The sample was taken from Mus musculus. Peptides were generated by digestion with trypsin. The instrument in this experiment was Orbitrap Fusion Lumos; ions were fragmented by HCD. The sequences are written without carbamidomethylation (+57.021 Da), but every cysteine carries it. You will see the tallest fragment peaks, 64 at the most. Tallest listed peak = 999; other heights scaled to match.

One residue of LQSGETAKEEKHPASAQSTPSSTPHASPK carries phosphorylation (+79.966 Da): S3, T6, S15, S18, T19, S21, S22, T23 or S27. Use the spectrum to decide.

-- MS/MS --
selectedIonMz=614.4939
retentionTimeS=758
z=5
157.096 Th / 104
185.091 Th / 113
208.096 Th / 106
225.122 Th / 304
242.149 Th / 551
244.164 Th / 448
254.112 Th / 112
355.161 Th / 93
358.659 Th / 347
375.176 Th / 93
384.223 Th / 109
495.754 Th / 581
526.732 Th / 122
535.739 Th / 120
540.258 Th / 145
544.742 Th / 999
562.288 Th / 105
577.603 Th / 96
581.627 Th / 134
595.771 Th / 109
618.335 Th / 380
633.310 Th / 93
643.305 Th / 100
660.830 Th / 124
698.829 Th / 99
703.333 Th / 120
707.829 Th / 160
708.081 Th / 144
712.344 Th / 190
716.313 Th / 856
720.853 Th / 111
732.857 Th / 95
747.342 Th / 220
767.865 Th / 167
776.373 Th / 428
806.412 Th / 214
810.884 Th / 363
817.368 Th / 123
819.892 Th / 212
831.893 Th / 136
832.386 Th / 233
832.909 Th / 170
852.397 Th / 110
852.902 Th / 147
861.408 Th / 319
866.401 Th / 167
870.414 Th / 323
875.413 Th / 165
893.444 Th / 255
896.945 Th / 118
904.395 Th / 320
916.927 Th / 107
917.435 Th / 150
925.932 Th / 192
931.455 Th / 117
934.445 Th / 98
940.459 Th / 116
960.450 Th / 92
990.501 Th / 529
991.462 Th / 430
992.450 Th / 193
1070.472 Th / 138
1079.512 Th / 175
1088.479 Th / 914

Placement on S27 fits y6++ at 358.659 and y6 at 716.313; placement on T23 does not. The ions y6++ at 358.659 and y6 at 716.313 fit S27 and not S22. y6++ at 358.659, y6 at 716.313 and y8 at 904.395 can be explained by S27 but not by S21. S27 is the site: LQSGETAKEEKHPASAQSTPSSTPHAS[+79.9663]PK.

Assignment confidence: 99%
Marked peaks:
m/z 157.096: y3-H3PO4++
m/z 185.091: internal PS
m/z 225.122: b2-NH3
m/z 242.149: b2
m/z 244.164: y2
m/z 358.659: y6++
m/z 384.223: y4-H3PO4
m/z 495.754: y10-H3PO4++
m/z 535.739: y10-H2O++
m/z 544.742: y10++
m/z 577.603: y17+++
m/z 618.335: y6-H3PO4
m/z 660.830: b12-H2O++
m/z 716.313: y6
m/z 732.857: y15-H3PO4++
m/z 767.865: prec++++
m/z 806.412: y8-H3PO4
m/z 817.368: y7
m/z 832.909: b16++
m/z 893.444: y9-H3PO4
m/z 896.945: b17++
m/z 904.395: y8
m/z 931.455: b18-H2O++
m/z 940.459: b18++
m/z 990.501: y10-H3PO4
m/z 1070.472: y10-H2O
m/z 1088.479: y10